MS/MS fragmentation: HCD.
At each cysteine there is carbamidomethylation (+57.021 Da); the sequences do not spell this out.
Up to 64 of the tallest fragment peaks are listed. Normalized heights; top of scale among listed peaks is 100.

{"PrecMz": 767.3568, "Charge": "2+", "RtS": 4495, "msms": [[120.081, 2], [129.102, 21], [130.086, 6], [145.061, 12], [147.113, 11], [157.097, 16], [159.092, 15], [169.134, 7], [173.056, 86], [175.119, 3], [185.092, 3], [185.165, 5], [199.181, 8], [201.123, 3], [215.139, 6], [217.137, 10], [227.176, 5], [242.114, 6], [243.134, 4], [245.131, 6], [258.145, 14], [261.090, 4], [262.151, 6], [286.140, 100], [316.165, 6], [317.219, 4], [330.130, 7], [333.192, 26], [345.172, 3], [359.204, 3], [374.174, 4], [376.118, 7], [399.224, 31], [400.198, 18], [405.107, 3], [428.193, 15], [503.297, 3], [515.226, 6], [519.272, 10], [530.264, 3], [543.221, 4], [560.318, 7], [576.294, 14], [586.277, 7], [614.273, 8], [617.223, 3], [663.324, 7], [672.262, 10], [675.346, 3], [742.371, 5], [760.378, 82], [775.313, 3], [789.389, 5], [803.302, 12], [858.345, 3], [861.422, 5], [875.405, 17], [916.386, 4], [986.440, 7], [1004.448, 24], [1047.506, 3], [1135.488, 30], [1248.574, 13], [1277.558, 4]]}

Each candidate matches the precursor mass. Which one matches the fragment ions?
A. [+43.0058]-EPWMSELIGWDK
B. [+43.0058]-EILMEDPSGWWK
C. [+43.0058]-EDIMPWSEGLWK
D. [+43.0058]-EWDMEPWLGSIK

B fits best. In terms of matched b and y ions, the counts are 4 for A, 14 for B, 4 for C and 2 for D.

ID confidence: confident
Annotated peaks:
129.102 → y_1-H2O
130.086 → y_1-NH3
145.061 → a_1
147.113 → y_1
157.097 → internal-PS-CO
159.092 → imm. W
173.056 → b_1
185.092 → internal-PS
199.181 → internal-IL-CO
217.137 → internal-LM-CO
227.176 → internal-IL
242.114 → internal-PSG
245.131 → internal-LM
258.145 → a_2
261.090 → internal-ME
286.140 → b_2
316.165 → y_2-NH3
333.192 → y_2
374.174 → internal-LME
376.118 → internal-MED
399.224 → b_3
428.193 → internal-PSGW
519.272 → y_3
530.264 → b_4
576.294 → y_4
614.273 → internal-PSGWW
663.324 → y_5
742.371 → y_6-H2O
760.378 → y_6
875.405 → y_7
986.440 → y_8-H2O
1004.448 → y_8
1135.488 → y_9
1248.574 → y_10